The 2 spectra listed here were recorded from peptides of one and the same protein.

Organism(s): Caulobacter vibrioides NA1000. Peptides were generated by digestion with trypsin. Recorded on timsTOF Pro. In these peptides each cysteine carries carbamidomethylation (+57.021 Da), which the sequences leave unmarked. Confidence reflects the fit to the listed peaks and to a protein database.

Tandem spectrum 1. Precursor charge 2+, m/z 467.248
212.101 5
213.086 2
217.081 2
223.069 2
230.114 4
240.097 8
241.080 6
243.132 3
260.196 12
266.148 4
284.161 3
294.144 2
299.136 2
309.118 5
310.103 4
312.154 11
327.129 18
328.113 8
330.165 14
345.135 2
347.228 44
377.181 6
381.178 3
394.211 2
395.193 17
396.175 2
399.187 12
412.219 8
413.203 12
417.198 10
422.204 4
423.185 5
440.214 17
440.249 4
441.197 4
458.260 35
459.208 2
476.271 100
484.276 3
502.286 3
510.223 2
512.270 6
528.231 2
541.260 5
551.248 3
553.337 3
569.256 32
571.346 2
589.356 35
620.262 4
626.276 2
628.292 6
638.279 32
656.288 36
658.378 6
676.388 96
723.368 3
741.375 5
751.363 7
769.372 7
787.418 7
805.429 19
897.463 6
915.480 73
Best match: QESIESLK (99%)
Annotation:
217.081 → int ES
230.114 → a2
240.097 → b2-18
241.080 → b2-17
243.132 → int IE
260.196 → y2
312.154 → int ESI-18
327.129 → b3-18
328.113 → b3-17
330.165 → int ESI
345.135 → b3
347.228 → y3
394.211 → y7-18^2
417.198 → int SIES
440.214 → b4-18
441.197 → b4-17
458.260 → y4-18
459.208 → int ESIE
476.271 → y4
569.256 → b5-18
571.346 → y5-18
589.356 → y5
656.288 → b6-18
658.378 → y6-18
676.388 → y6
769.372 → b7-18
787.418 → y7-18
805.429 → y7

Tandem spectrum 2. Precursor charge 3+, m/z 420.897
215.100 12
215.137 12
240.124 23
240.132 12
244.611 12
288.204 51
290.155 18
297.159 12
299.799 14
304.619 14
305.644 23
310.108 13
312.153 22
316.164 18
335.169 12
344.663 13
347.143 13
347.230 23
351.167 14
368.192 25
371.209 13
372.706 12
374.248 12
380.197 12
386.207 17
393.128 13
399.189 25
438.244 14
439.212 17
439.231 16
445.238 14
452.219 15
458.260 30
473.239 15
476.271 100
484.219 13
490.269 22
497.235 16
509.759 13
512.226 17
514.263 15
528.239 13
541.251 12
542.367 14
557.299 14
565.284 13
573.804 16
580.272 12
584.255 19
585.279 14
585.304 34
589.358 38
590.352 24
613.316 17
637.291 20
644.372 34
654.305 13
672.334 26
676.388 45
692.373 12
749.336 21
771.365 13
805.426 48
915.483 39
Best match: AQKQESIESLK (99%)
Annotation:
347.230 → y3
368.192 → int KQE-18
386.207 → int KQE
438.244 → b4-18
439.231 → b4-17
458.260 → y4-18
473.239 → int KQES
476.271 → y4
514.263 → int QKQE
585.304 → b5
589.358 → y5
672.334 → b6
676.388 → y6
805.426 → y7
915.483 → y8-18

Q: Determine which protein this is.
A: Large ribosomal subunit protein uL10 (rplJ, B8GZW1).

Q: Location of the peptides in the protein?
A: AQKQESIESLK (4-14), QESIESLK (7-14).

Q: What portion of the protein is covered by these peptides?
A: 11/172 residues (6%).